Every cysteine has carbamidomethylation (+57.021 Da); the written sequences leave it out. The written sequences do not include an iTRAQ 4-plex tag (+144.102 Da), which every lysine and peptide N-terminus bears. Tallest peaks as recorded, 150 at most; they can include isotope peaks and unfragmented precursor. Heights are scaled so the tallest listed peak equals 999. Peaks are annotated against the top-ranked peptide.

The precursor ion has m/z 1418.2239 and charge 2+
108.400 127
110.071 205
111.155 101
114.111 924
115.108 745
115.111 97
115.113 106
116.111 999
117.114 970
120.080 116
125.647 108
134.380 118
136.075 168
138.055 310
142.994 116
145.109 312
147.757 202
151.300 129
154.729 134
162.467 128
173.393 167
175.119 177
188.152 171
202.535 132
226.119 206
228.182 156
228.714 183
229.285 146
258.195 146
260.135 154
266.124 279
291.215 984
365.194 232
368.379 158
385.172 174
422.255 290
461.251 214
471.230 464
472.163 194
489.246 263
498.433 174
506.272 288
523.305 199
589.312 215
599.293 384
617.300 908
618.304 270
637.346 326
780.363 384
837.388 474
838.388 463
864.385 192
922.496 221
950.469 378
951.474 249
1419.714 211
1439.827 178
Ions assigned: y1 at 291.215; y2 at 422.255; y3 at 523.305; y4 at 637.346; b1 at 260.135; b3 at 489.246; b4 at 617.300; b5 at 780.363; b6 at 837.388; b7 at 950.469; y3-NH3 at 506.272; b3-H2O at 471.230; b4-H2O at 599.293; a3 at 461.251; int(HQ) at 266.124; int(VHQ) at 365.194; H immonium at 110.071; Y immonium at 136.075; tag ion at 145.109; tag reporter at 114.111; tag reporter at 115.108; tag reporter at 115.111; tag reporter at 115.113; tag reporter at 116.111; tag reporter at 117.114; b4 iso1 at 618.304; b6 iso1 at 838.388; b7 iso1 at 951.474
Match: DQTQYGLIDEVHQLEATINTMK (0.90)
Chemical formula: C117[13C]6H199N31[15N]2O41S
Monoisotopic mass: 2834.4364 Da
Precursor mass error: -1.1 ppm
Bond coverage: 10 of 21
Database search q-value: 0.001
Organism: Mus musculus

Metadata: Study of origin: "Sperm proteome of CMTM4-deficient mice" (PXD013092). The biological material was derived from Mus musculus. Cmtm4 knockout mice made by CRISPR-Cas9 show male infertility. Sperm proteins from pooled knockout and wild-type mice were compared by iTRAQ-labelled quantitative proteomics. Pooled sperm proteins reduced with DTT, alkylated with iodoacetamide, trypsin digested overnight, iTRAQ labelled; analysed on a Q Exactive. Conditions of this sample: material: sperm; itraq mix: Cmtm4 knockout and wild type. Proteins were proteolysed with trypsin. The instrument was Q Exactive.